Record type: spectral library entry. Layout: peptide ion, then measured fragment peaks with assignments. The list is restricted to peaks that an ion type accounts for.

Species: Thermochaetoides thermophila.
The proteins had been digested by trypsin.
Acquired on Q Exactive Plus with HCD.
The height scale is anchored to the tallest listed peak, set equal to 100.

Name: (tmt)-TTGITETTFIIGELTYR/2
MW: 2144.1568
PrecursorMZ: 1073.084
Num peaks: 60
120.080 20 immonium F
136.075 10 immonium Y
158.092 7 y1-NH3
175.118 55 y1
230.169 100 intact tag
237.123 6 int. TY-CO
265.118 8 int. TY
300.155 9 int. IGE
303.222 30 a1
321.154 18 y2-NH3
331.217 70 b1
338.180 13 y2
401.203 5 int. GITE
404.269 12 a2
414.255 5 b2-H2O
422.202 11 y3-NH3
432.264 53 b2
439.228 15 y3
461.290 6 a3
471.278 6 b3-H2O
489.285 75 b3
535.287 6 y4-NH3
552.312 52 y4
574.375 45 a4
602.370 81 b4
675.424 4 a5
681.356 6 y5
703.417 39 b5
721.350 7 y6-NH3
738.376 40 y6
804.467 10 a6
814.449 9 b6-H2O
832.460 61 b6
851.461 41 y7
915.496 6 b7-H2O
933.506 30 b7
964.544 23 y8
1006.558 8 a8
1016.542 30 b8-H2O
1034.556 35 b8
1064.078 82 precursor-H2O++
1111.615 25 y9
1153.624 9 a9
1163.613 22 b9-H2O
1181.623 51 b9
1212.658 25 y10
1294.706 49 b10
1313.708 49 y11
1407.795 25 b11
1442.742 20 y12
1464.814 4 b12
1543.796 58 y13
1544.799 66 y13 isotope
1593.850 9 b13
1594.859 10 b13 isotope
1656.882 7 y14
1657.889 9 y14 isotope
1713.894 17 y15
1814.936 6 y16
1815.953 11 y16 isotope
Match probability: 0.99

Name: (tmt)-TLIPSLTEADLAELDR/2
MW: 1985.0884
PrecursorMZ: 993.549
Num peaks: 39
175.118 17 y1
185.092 1 int. PS
230.169 14 intact tag
273.118 2 y2-NH3
290.144 2 y2
303.222 5 a1
331.217 21 b1
386.200 1 y3-NH3
403.229 6 y3
416.305 9 a2
426.290 5 b2-H2O
444.300 69 b2
529.389 16 a3
532.269 2 y4
539.380 1 b3-H2O
557.384 76 b3
603.310 2 y5
716.392 34 y6
723.457 1 b5-H2O
741.470 4 b5
826.552 1 a6
831.421 3 y7
854.554 2 b6
902.455 8 y8
955.601 2 b7
984.541 7 precursor-H2O++
1031.506 2 y9
1084.640 2 b8
1132.551 6 y10
1155.677 2 b9
1245.636 3 y11
1270.704 10 b10
1332.655 5 y12
1411.697 5 y13-H2O
1429.713 100 y13
1454.827 1 b12
1542.793 9 y14
1655.887 7 y15
1811.970 2 b15
Match probability: 0.99

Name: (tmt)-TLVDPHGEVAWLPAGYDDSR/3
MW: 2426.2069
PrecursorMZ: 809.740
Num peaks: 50
110.071 9 immonium H
136.075 4 immonium Y
159.091 2 immonium W
169.097 1 int. PA
175.118 4 y1
207.123 3 int. PH-CO
230.170 8 intact tag
235.118 11 int. PH
262.150 17 y2
286.139 1 int. GEV
292.139 3 int. PHG
306.119 1 int. HGE-H2O
324.129 2 int. HGE
331.217 4 b1
377.176 5 y3
416.306 1 a2
421.182 8 int. PHGE
423.196 1 int. HGEV
440.692 1 y8++
444.300 5 b2
446.757 4 b6++
475.268 5 b7++
504.211 1 int. PAGYD
520.250 6 int. PHGEV
539.789 19 b8++
543.370 4 b3
589.323 12 b9++
591.287 9 int. PHGEVA
619.237 2 int. PAGYDD
624.841 16 b10++
640.383 1 b4-H2O
658.396 100 b4
712.287 3 y6
717.883 1 b11++
755.448 5 b5
774.426 3 b12++
783.326 4 y7
836.892 1 y15++
862.372 1 y8-H2O
863.354 3 y8-NH3
880.378 54 y8
885.413 2 y16++
993.461 11 y9
1078.567 1 b8
1179.540 13 y10
1248.678 1 b10
1250.576 12 y11
1349.648 4 y12
1478.683 1 y13
1535.706 5 y14
Match probability: 0.99

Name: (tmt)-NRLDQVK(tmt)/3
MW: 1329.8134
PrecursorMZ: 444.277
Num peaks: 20
112.087 4 immonium R-NH3
230.170 55 intact tag
250.660 11 b2++
344.211 6 b1
364.715 100 b4++
376.275 61 y1
428.745 9 b5++
438.604 10 precursor-NH3+++
475.343 25 y2
478.277 4 b6++
483.286 27 b2-NH3
585.390 4 y3-H2O
596.370 9 b3-NH3
603.401 41 y3
711.397 21 b4-NH3
718.428 8 y4
728.425 10 b4
831.514 5 y5
839.456 7 b5-NH3
856.481 4 b5
Match probability: 0.99

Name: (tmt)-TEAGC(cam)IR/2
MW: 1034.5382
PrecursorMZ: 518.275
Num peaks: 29
112.087 7 immonium R-NH3
133.043 13 immonium C(cam)
157.108 2 y1-H2O
158.092 16 y1-NH3
175.119 64 y1
230.170 49 intact tag
271.176 15 y2-NH3
288.202 5 y2
303.223 7 a1
331.217 14 b1
431.206 4 y3-NH3
432.264 6 a2
460.259 26 b2
488.227 3 y4-NH3
503.298 2 a3
505.253 7 y4
509.271 20 precursor-H2O++
531.296 19 b3
570.308 2 b4-H2O
576.291 42 y5
588.318 42 b4
687.322 2 y6-H2O
688.311 2 y6-NH3
705.333 25 y6
720.354 30 a5
730.337 6 b5-H2O
748.348 100 b5
833.440 12 a6
861.438 21 b6
Match probability: 0.99

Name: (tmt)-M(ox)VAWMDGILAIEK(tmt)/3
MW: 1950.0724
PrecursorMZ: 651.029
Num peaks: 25
102.054 7 immonium E
104.052 9 immonium M
157.133 8 int. LA-CO
159.091 33 immonium W
185.128 11 int. LA
230.170 42 intact tag
286.138 4 int. DGI
304.096 8 int. MDG
376.274 98 y1
476.273 4 b2
483.311 5 b3-CH4SO
487.306 12 y2-H2O
505.317 89 y2
547.309 31 b3
618.401 64 y3
671.425 8 y4-H2O
689.438 78 y4
733.389 38 b4
802.523 33 y5
864.432 11 b5
972.481 15 b7-CH4SO
979.453 10 b6
1036.477 100 b7
1085.562 13 b8-CH4SO
1149.560 24 b8
Match probability: 0.99